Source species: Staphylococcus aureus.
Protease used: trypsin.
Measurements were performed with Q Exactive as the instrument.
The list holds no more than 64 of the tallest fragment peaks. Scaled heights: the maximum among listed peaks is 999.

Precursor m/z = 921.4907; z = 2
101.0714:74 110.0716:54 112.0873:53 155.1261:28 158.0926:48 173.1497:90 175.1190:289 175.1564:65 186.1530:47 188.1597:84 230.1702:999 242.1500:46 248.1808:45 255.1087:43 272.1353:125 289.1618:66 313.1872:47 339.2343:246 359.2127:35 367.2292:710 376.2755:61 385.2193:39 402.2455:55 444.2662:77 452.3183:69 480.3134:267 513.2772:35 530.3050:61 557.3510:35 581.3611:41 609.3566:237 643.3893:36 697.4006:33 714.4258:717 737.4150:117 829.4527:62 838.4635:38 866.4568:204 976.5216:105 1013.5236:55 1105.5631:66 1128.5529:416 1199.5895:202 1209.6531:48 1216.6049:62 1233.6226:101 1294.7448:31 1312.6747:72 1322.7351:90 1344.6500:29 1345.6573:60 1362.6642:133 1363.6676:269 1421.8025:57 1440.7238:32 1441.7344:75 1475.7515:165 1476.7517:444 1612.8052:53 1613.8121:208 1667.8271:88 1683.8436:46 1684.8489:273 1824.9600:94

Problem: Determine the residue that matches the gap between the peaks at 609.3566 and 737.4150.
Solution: The residue matching the gap of 128.0584 is glutamine (Q), residue mass 128.0586.

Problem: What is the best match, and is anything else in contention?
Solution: (tmt)-HLEQEFDALQINR (almost certain, 99%)

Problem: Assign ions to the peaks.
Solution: y1 (175.1190), y2 (289.1618), y3 (402.2455), y4 (530.3050), y5 (643.3893), y6 (714.4258), y7 (829.4527), y8 (976.5216), y9 (1105.5631), y10 (1233.6226), y11 (1362.6642), y12 (1475.7515), b1 (367.2292), b2 (480.3134), b3 (609.3566), b4 (737.4150), b5 (866.4568), b6 (1013.5236), b7 (1128.5529), b8 (1199.5895), b9 (1312.6747), b10 (1440.7238), y1-NH3 (158.0926), y2-NH3 (272.1353), y3-NH3 (385.2193), y4-NH3 (513.2772), y6-NH3 (697.4006), y10-NH3 (1216.6049), y11-H2O (1344.6500), a1 (339.2343), a2 (452.3183), a3 (581.3611), a5 (838.4635), LQ internal (242.1500), ALQ internal (313.1872), Q immonium (101.0714), H immonium (110.0716), R-NH3 immonium (112.0873), tag ion (230.1702)

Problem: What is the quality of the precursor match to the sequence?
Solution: Theory gives m/z 921.4890; the error is then +1.8 ppm.

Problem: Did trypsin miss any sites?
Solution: No, none.

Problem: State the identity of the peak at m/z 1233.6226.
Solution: That's y10 at m/z 1233.6226, in other words the last 10 residues (QEFDALQINR), charge 1+.

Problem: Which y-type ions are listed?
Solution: y1, y2, y3, y4, y5, y6, y7, y8, y9, y10, y11 and y12.